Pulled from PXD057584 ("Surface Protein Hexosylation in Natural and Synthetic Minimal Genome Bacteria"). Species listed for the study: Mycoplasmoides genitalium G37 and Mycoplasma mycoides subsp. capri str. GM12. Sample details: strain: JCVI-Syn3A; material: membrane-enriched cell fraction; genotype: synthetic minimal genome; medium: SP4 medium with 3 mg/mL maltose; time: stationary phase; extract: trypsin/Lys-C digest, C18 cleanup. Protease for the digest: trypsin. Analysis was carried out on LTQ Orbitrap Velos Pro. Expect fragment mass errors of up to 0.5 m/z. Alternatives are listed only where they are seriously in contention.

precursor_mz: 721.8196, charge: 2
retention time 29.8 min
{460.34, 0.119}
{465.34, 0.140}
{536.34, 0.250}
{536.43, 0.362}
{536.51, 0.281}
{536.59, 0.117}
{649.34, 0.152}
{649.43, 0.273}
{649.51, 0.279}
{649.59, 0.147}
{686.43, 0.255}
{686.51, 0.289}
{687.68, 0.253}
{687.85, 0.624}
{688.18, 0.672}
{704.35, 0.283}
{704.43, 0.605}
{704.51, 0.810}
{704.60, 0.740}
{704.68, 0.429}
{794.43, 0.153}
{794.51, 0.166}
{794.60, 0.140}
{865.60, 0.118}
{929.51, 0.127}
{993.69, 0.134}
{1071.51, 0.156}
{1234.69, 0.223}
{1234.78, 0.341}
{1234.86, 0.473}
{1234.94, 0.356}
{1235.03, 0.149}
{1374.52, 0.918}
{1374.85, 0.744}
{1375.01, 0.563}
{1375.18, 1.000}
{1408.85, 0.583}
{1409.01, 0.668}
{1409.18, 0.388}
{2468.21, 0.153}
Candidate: AHDENQVAQMGDK (90%)
Monoisotopic mass: 1441.6256 Da
Cleavages seen: 5 of 12
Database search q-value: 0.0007
Observed mass: 1441.625 Da
Residues the ladder does not order: D3-V7, M10-K13
Interpreted peaks:
m/z 649.51: y6+
m/z 1234.86: y11+
m/z 686.51: y12++
m/z 794.51: b7+
m/z 865.60: b8+
m/z 993.69: b9+